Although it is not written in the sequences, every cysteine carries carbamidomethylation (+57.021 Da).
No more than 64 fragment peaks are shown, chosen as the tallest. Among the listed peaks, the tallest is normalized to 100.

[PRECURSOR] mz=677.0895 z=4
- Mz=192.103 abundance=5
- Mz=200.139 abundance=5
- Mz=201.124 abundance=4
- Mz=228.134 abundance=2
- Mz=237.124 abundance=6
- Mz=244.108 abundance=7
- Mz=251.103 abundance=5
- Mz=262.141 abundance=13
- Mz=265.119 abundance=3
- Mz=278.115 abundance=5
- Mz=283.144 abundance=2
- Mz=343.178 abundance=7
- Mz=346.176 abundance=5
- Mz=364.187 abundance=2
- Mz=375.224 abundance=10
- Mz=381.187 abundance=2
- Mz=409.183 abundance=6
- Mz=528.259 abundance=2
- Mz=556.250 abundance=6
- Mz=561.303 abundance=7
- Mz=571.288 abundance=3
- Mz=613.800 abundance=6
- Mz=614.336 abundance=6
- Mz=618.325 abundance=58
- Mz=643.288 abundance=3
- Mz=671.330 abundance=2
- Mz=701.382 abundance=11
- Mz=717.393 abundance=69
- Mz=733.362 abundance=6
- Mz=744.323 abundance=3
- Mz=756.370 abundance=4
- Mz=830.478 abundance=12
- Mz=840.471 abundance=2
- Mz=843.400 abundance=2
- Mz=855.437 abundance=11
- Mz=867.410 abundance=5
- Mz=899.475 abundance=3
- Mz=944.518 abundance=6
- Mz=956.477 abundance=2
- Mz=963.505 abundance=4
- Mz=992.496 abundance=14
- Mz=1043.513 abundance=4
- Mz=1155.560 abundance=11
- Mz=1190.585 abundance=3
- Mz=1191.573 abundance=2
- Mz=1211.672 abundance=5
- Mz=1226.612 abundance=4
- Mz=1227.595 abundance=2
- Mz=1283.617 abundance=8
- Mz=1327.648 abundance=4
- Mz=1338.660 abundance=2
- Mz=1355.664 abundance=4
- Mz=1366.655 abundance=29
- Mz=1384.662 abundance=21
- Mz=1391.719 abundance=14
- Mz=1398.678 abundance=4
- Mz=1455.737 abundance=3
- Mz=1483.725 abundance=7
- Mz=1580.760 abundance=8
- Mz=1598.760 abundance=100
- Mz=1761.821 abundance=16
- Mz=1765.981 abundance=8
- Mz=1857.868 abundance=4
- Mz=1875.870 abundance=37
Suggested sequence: AEAHFSLVHYAGTVDYNIVGWLDK
Reliability: 99%
Modified residues: none | Precursor mass error: +0.1 ppm | Backbone bonds with an ion: 19 of 23 | Precursor neutral mass: 2704.329 Da | Residues the ladder does not order: A1-H4, D23-K24
Matched peaks: int NI-28 at 200.139, int SL at 201.124, int NI at 228.134, int GW at 244.108, y2 at 262.141, int YN at 278.115, int VGW at 343.178, y3 at 375.224, a4 at 381.187, b4 at 409.183, a5 at 528.259, b5 at 556.250, y4 at 561.303, b11^2 at 613.800, y5 at 618.325, b6 at 643.288, y6 at 717.393, b14-18^2 at 733.362, b7 at 756.370, y7 at 830.478, b8 at 855.437, y8 at 944.518, b9 at 992.496, b10 at 1155.560, b12 at 1283.617, b13-18 at 1366.655, b13 at 1384.662, a14 at 1455.737, b14 at 1483.725, b15-18 at 1580.760, b15 at 1598.760, b16 at 1761.821, b17-18 at 1857.868, b17 at 1875.870

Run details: Biological source: Danio rerio. The sample: material: regenerating mandible tissue. Protease used: trypsin. Mass spectrometer used: Q Exactive HF. The peak lists were processed by MaxQuant, which moves fragments of known charge to their 1+ m/z.